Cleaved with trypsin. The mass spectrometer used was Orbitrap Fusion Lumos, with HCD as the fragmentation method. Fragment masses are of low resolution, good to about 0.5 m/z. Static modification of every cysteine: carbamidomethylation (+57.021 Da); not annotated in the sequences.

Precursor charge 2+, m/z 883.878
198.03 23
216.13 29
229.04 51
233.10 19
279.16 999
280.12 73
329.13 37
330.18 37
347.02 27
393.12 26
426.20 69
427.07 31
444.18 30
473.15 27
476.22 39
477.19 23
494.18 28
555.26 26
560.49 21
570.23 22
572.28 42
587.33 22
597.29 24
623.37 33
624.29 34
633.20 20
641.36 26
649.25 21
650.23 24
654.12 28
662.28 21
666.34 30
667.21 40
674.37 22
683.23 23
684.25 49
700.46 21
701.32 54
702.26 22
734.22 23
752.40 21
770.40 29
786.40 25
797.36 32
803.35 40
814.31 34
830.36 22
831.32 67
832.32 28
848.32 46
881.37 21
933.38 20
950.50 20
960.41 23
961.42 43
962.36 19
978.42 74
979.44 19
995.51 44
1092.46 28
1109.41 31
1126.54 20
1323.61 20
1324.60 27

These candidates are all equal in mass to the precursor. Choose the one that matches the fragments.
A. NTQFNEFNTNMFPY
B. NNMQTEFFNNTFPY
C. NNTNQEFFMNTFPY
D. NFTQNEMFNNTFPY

C fits best.

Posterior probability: 0.99
Annotation:
m/z 279.16: y_2
m/z 641.36: y_5
m/z 229.04: b_2
m/z 330.18: b_3
m/z 444.18: b_4
m/z 572.28: b_5
m/z 701.32: b_6
m/z 848.32: b_7
m/z 995.51: b_8
m/z 1126.54: b_9
m/z 623.37: y_5-H2O
m/z 624.29: y_5-NH3
m/z 555.26: b_5-NH3
m/z 683.23: b_6-H2O
m/z 684.25: b_6-NH3
m/z 830.36: b_7-H2O
m/z 831.32: b_7-NH3
m/z 978.42: b_8-NH3
m/z 1109.41: b_9-NH3
m/z 1324.60: b_11-NH3
m/z 702.26: b_6 M+1
m/z 832.32: b_7-NH3 M+1
m/z 979.44: b_8-NH3 M+1